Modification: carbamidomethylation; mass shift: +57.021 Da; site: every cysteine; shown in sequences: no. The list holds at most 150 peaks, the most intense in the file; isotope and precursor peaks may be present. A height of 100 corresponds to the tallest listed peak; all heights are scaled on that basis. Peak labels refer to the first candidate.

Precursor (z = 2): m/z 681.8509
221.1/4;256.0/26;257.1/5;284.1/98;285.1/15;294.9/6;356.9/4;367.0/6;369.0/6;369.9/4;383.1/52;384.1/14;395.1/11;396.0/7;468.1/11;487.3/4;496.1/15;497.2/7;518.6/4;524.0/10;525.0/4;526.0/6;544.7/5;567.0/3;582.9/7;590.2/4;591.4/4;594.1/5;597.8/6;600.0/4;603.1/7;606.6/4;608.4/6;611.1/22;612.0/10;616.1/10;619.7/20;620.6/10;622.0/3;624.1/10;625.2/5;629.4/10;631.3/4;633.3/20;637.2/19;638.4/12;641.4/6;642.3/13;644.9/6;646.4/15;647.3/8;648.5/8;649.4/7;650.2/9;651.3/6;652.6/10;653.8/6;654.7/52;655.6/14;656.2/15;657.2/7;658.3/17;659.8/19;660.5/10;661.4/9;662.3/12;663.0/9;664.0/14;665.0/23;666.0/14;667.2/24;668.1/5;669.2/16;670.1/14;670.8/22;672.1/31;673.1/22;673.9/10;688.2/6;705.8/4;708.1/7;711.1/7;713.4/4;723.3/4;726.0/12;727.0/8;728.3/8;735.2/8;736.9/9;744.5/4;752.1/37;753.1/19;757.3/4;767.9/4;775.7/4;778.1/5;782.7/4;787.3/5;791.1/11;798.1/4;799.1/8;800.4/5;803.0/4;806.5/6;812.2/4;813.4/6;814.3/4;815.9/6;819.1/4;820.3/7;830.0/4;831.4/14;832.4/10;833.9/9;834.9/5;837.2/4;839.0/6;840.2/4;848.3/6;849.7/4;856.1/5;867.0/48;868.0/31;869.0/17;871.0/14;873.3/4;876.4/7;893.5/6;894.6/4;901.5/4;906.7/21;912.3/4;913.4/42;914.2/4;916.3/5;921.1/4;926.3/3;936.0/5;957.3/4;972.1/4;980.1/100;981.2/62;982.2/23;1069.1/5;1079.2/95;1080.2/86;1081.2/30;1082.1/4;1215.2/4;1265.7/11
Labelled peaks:
395.1	y3 +TFK
524.0	y4 +E
637.2	y5 +L
752.1	y6 +D
867.0	y7 +D
980.1	y8 +I
1079.2	y9 +V
633.3	y10^2 +W
284.1	b2 +PW
383.1	b3 +V
496.1	b4 +I
611.1	b5 +D
726.0	b6 +D
1069.1	b9 +LET
708.1	b6-H2O
256.0	a2
468.1	a4
384.1	b3 isotope
497.2	b4 isotope
525.0	y4 isotope
612.0	b5 isotope
753.1	y6 isotope
868.0	y7 isotope
981.2	y8 isotope
Suggested sequence: PWVIDDLETFK, probability 99%
PTMs: none
Intensity explained: 38%
Backbone bonds with an ion: 9 of 10
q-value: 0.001
Residues whose order the peaks leave open: F10-K11

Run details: The sample was digested using trypsin. Frag. method: CID. Fragment masses are of low resolution, good to about 0.5 m/z.